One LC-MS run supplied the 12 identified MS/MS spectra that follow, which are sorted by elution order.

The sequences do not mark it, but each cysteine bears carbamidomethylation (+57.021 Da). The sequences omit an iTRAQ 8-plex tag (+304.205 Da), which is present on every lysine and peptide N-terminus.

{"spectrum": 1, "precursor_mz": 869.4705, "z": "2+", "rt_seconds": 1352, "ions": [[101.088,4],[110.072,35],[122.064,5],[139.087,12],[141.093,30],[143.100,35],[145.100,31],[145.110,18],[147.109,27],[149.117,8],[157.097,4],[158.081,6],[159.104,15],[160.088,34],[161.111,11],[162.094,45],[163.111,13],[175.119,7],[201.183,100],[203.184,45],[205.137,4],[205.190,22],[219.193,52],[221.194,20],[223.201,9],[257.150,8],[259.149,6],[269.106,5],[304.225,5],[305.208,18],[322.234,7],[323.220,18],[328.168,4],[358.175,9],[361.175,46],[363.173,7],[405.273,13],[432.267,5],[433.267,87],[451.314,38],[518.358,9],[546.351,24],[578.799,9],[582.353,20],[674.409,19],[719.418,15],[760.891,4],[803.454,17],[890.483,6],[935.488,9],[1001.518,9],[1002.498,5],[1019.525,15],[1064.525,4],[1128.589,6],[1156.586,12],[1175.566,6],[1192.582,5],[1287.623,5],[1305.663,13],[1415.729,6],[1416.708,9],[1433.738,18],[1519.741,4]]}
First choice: QIQESEHMK
Estimated probability: 0.99
Other possibilities: n/a
Error: -4.4 ppm
Measured neutral mass: 1736.926 Da
Peak assignments: 110.072 [H immonium], 405.273 [a1], 433.267 [b1], 451.314 [y1], 518.358 [a2], 546.351 [b2], 578.799 [b7²⁺], 582.353 [y2], 674.409 [b3], 719.418 [y3], 803.454 [b4], 890.483 [b5], 935.488 [y5], 1001.518 [b6-H2O], 1002.498 [b6-NH3], 1019.525 [b6], 1064.525 [y6], 1128.589 [a7], 1156.586 [b7], 1175.566 [y7-NH3], 1192.582 [y7], 1287.623 [b8], 1305.663 [y8]

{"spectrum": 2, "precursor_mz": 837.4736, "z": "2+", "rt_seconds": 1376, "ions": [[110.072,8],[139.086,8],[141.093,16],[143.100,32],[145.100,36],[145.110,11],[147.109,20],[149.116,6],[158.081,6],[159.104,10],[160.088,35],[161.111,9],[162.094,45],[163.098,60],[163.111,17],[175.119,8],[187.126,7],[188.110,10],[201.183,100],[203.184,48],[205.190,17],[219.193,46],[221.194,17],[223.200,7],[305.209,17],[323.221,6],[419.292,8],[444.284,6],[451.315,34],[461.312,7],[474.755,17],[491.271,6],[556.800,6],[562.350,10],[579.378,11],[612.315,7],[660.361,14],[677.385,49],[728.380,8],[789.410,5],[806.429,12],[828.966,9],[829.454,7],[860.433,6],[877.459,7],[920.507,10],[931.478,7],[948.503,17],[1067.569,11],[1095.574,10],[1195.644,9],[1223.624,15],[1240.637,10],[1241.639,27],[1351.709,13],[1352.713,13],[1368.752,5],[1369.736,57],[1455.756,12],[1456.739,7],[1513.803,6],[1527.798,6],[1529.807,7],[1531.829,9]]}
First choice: RTDEAAFQK
Estimated probability: 0.99
Other possibilities: n/a
Error: -1.9 ppm
Measured neutral mass: 1672.933 Da
Peak assignments: 305.209 [cleaved tag], 451.315 [y1], 461.312 [b1], 474.755 [b6²⁺], 556.800 [y7²⁺], 562.350 [b2], 579.378 [y2], 612.315 [b8²⁺], 660.361 [b3-NH3], 677.385 [b3], 789.410 [b4-NH3], 806.429 [b4], 828.966 [p-NH3²⁺], 860.433 [b5-NH3], 877.459 [b5], 920.507 [a6], 931.478 [b6-NH3], 948.503 [b6], 1067.569 [a7], 1095.574 [b7], 1223.624 [b8]

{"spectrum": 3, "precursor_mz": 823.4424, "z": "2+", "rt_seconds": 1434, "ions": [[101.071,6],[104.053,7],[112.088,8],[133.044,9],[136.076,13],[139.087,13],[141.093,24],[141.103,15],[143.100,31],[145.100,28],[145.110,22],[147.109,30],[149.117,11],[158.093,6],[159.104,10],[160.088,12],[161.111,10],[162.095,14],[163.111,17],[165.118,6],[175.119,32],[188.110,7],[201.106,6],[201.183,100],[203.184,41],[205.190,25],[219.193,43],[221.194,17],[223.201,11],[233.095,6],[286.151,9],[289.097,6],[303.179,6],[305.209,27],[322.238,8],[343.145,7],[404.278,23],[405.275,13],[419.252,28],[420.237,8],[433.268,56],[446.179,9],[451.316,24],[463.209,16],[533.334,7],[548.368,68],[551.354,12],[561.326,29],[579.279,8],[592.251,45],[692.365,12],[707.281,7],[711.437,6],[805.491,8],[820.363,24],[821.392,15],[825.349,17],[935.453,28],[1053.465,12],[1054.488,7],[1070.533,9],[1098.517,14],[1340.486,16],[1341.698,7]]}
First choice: QQMENYPK
Estimated probability: 0.98
Other possibilities: n/a
Error: -3.2 ppm
Measured neutral mass: 1644.870 Da
Peak assignments: 101.071 [Q immonium], 104.053 [M immonium], 136.076 [Y immonium], 305.209 [cleaved tag], 405.275 [a1], 433.268 [b1], 451.316 [y1], 533.334 [a2], 548.368 [y2], 561.326 [b2], 692.365 [b3], 711.437 [y3], 935.453 [b5], 1098.517 [b6]

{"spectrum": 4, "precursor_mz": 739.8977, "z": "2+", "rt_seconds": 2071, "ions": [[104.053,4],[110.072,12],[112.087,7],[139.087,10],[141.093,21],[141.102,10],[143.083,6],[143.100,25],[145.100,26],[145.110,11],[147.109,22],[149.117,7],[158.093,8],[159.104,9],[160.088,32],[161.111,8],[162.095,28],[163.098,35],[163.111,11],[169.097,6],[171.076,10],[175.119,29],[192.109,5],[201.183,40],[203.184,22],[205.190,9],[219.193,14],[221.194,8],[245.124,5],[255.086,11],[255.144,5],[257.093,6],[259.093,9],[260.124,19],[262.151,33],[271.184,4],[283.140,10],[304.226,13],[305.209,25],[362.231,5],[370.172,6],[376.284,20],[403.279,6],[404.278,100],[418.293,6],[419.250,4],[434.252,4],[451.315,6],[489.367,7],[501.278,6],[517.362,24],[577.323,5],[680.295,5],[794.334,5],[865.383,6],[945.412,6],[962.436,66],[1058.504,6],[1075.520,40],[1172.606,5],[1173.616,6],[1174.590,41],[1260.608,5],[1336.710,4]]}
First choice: VLPANSMAESR
Estimated probability: 0.99
Other possibilities: n/a
Error: -3.9 ppm
Measured neutral mass: 1477.781 Da
Peak assignments: 104.053 [M immonium], 112.087 [R-NH3 immonium], 158.093 [y1-NH3], 175.119 [y1], 245.124 [y2-NH3], 262.151 [y2], 283.140 [int PAN], 370.172 [int PANS], 376.284 [a1], 404.278 [b1], 489.367 [a2], 517.362 [b2], 680.295 [y6], 865.383 [y8], 945.412 [y9-NH3], 962.436 [y9], 1075.520 [y10]

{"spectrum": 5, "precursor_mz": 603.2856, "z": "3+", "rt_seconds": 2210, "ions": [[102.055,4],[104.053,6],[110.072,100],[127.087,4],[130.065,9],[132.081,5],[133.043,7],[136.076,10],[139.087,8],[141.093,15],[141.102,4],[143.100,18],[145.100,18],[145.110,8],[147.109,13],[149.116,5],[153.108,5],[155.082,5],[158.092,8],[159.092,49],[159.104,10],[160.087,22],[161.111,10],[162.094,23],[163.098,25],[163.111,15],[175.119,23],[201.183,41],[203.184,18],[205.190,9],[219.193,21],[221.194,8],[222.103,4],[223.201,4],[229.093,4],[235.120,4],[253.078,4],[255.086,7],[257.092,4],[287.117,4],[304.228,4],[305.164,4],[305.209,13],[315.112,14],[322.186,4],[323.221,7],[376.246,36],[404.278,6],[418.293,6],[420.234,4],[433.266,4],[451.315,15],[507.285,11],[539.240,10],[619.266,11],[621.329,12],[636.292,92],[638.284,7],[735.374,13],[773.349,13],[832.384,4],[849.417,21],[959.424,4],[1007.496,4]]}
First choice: AMNNNWHPGCFR
Estimated probability: 0.99
Other possibilities: n/a
Error: +0.0 ppm
Measured neutral mass: 1806.835 Da
Peak assignments: 104.053 [M immonium], 110.072 [H immonium], 127.087 [int PG-CO], 133.043 [C(cam) immonium], 155.082 [int PG], 158.092 [y1-NH3], 159.092 [W immonium], 175.119 [y1], 229.093 [int NN], 235.120 [int HP], 305.164 [y2-NH3], 315.112 [int PGC], 322.186 [y2], 376.246 [b1], 507.285 [b2], 539.240 [y4], 619.266 [y5-NH3], 621.329 [b3], 636.292 [y5], 735.374 [b4], 773.349 [y6], 832.384 [b5-NH3], 849.417 [b5], 959.424 [y7]

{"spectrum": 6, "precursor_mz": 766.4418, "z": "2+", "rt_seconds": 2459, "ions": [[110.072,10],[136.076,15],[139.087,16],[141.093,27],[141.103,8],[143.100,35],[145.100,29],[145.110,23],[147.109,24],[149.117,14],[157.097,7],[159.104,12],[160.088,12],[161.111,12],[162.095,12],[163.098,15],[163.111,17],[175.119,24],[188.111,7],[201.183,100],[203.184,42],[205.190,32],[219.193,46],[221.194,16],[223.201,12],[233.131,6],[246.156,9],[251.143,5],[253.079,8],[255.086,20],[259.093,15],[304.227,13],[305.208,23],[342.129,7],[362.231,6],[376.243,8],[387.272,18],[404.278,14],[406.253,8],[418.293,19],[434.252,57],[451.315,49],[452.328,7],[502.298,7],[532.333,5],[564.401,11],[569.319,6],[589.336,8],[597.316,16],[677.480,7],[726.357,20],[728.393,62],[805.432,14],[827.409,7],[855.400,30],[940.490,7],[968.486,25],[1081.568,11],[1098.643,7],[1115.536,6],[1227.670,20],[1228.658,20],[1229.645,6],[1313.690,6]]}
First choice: EYEELIK
Estimated probability: 0.99
Other possibilities: n/a
Error: -4.2 ppm
Measured neutral mass: 1530.869 Da
Peak assignments: 136.076 [Y immonium], 434.252 [b1], 451.315 [y1], 564.401 [y2], 569.319 [a2], 597.316 [b2], 677.480 [y3], 726.357 [b3], 827.409 [a4], 855.400 [b4], 940.490 [a5], 968.486 [b5], 1081.568 [b6]

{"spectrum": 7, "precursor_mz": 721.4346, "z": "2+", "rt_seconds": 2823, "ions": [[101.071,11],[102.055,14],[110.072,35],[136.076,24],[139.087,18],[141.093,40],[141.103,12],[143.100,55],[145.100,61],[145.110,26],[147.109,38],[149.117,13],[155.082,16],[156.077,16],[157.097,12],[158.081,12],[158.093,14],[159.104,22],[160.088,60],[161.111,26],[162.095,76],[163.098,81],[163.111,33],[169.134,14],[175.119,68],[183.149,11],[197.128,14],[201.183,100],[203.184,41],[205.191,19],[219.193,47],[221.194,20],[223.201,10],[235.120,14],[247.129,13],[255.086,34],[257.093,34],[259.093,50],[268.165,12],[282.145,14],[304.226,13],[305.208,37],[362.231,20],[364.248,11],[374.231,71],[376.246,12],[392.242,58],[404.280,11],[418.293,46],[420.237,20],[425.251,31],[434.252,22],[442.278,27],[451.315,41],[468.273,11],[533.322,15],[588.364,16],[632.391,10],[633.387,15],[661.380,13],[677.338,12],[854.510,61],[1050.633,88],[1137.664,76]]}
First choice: SPVPTTLPGLR
Estimated probability: 0.90
Other possibilities: n/a
Error: -4.2 ppm
Measured neutral mass: 1440.855 Da
Peak assignments: 158.093 [y1-NH3], 175.119 [y1], 364.248 [a1], 392.242 [b1], 425.251 [y4-NH3], 442.278 [y4], 588.364 [b3], 854.510 [y8], 1050.633 [y10]

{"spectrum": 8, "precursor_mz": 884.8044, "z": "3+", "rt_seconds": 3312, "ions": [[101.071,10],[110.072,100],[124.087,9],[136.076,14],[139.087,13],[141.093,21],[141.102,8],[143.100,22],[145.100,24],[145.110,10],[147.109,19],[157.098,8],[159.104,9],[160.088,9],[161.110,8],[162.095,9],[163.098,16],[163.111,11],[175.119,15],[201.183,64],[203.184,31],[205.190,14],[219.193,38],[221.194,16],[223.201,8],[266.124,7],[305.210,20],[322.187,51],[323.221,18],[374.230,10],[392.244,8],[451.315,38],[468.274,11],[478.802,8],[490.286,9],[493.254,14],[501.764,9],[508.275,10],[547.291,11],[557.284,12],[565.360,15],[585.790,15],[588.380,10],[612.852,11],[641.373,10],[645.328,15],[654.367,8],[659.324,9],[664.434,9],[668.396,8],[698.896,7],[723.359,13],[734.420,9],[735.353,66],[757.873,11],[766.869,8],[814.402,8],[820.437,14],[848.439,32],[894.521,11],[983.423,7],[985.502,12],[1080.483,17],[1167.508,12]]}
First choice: SGGGGDIHQGFQSLLTEVNK
Estimated probability: 0.99
Other possibilities: n/a
Error: -8.1 ppm
Measured neutral mass: 2651.391 Da
Peak assignments: 101.071 [Q immonium], 110.072 [H immonium], 305.210 [cleaved tag], 392.244 [b1], 451.315 [y1], 493.254 [b8²⁺], 557.284 [b9²⁺], 565.360 [y2], 585.790 [b10²⁺], 659.324 [b11²⁺], 664.434 [y3], 668.396 [y9²⁺], 723.359 [b12²⁺], 735.353 [b6], 757.873 [b13-H2O²⁺], 766.869 [b13²⁺], 814.402 [b14-H2O²⁺], 848.439 [b7], 894.521 [y5], 985.502 [b8]

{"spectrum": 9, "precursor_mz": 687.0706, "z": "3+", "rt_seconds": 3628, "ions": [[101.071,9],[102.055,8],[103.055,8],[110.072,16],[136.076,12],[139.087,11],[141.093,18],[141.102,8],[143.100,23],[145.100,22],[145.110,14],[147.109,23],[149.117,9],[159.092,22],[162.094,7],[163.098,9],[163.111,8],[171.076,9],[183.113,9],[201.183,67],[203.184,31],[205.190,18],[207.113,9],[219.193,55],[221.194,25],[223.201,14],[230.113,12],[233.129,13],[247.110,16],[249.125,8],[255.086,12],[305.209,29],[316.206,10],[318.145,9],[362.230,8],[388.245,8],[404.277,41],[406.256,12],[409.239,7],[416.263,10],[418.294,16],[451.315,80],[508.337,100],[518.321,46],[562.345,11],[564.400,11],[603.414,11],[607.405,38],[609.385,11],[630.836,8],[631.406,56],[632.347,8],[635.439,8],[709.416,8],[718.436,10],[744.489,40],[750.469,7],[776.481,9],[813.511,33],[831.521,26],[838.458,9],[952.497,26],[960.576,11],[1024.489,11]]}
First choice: VNLLSFTGSTQVGK
Estimated probability: 0.99
Other possibilities: n/a
Error: -1.7 ppm
Measured neutral mass: 2058.190 Da
Peak assignments: 101.071 [Q immonium], 305.209 [cleaved tag], 404.277 [b1], 451.315 [y1], 508.337 [y2], 518.321 [b2], 603.414 [a3], 607.405 [y3], 631.406 [b3], 718.436 [y4-NH3], 744.489 [b4], 813.511 [b5-H2O], 831.521 [b5], 960.576 [b6-H2O]

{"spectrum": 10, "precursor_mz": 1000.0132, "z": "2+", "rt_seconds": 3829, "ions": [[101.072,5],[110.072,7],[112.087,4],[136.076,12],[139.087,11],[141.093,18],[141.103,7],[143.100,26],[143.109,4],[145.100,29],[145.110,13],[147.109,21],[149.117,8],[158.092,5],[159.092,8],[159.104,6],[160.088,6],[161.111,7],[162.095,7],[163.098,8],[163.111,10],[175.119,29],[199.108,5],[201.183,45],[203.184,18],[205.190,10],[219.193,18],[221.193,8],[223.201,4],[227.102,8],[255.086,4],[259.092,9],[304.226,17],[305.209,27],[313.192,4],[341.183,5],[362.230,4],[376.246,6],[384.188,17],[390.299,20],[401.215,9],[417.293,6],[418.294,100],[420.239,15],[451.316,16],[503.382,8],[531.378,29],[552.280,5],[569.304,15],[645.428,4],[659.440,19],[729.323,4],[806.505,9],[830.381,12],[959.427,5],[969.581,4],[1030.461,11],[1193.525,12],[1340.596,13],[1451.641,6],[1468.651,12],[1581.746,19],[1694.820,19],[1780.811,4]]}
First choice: LLQFYAETCPAPER
Estimated probability: 0.99
Other possibilities: n/a
Error: -3.5 ppm
Measured neutral mass: 1998.012 Da
Peak assignments: 101.072 [Q immonium], 112.087 [R-NH3 immonium], 136.076 [Y immonium], 158.092 [y1-NH3], 175.119 [y1], 199.108 [int PE-CO], 227.102 [int PE], 384.188 [y3-NH3], 390.299 [a1], 401.215 [y3], 418.294 [b1], 503.382 [a2], 531.378 [b2], 552.280 [y5-NH3], 569.304 [y5], 659.440 [b3], 806.505 [b4], 830.381 [y7], 959.427 [y8], 1030.461 [y9], 1193.525 [y10], 1340.596 [y11], 1468.651 [y12], 1581.746 [y13]

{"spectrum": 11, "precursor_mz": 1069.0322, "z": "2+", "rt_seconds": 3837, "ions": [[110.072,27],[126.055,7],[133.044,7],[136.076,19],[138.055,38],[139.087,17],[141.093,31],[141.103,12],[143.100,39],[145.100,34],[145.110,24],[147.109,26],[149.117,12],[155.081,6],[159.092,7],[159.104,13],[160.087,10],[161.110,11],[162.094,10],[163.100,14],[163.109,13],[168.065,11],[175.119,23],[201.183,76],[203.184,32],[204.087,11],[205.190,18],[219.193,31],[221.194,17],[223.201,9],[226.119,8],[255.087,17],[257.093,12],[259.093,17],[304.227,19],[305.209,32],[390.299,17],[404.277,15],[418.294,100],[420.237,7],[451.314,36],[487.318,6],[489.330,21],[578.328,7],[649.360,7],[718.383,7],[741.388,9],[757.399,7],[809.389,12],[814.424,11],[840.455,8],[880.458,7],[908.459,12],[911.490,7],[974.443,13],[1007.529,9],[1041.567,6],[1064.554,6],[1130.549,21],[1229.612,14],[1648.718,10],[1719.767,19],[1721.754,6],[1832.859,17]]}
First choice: LACCVVGVCGPGLWER
Estimated probability: 0.99
Other possibilities: n/a
Error: -4.1 ppm
Measured neutral mass: 2136.050 Da
Peak assignments: 133.044 [C(cam) immonium], 159.092 [W immonium], 175.119 [y1], 305.209 [cleaved tag], 390.299 [a1], 418.294 [b1], 489.330 [b2], 649.360 [b3], 757.399 [y6], 809.389 [b4], 814.424 [y7], 908.459 [b5], 974.443 [y8], 1007.529 [b6], 1064.554 [b7], 1130.549 [y10], 1229.612 [y11], 1648.718 [y14], 1719.767 [y15]

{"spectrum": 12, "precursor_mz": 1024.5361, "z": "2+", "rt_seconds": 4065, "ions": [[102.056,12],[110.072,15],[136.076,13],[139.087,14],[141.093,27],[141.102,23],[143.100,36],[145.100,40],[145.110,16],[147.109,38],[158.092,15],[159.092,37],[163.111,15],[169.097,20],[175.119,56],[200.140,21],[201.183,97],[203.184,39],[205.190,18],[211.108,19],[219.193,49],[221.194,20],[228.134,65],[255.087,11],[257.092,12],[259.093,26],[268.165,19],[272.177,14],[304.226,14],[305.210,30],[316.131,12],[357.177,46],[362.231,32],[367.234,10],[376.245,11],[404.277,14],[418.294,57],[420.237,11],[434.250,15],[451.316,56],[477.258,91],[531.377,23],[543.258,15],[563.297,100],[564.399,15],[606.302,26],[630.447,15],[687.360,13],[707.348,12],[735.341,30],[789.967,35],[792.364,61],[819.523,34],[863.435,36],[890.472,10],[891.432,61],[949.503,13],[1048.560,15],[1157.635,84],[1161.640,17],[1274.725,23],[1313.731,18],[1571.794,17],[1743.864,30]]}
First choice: GDEEGVPAVVIDMSGLR
Estimated probability: 0.99
Other possibilities: n/a
Error: +0.7 ppm
Measured neutral mass: 2047.058 Da
Peak assignments: 102.056 [E immonium], 158.092 [y1-NH3], 175.119 [y1], 268.165 [int VPA], 305.210 [cleaved tag], 362.231 [b1], 367.234 [int VPAV], 477.258 [b2], 563.297 [y5], 606.302 [b3], 707.348 [a4], 735.341 [b4], 792.364 [b5], 863.435 [a6], 890.472 [y8], 891.432 [b6], 1157.635 [y11], 1313.731 [y13], 1571.794 [y15]

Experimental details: The sample is from Homo sapiens. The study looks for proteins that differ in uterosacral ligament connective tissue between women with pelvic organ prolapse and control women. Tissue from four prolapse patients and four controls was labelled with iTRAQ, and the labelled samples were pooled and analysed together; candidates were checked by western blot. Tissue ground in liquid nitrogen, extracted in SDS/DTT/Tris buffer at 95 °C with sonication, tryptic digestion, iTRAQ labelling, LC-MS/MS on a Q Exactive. Digestion was done with trypsin. MS/MS acquired on Q Exactive.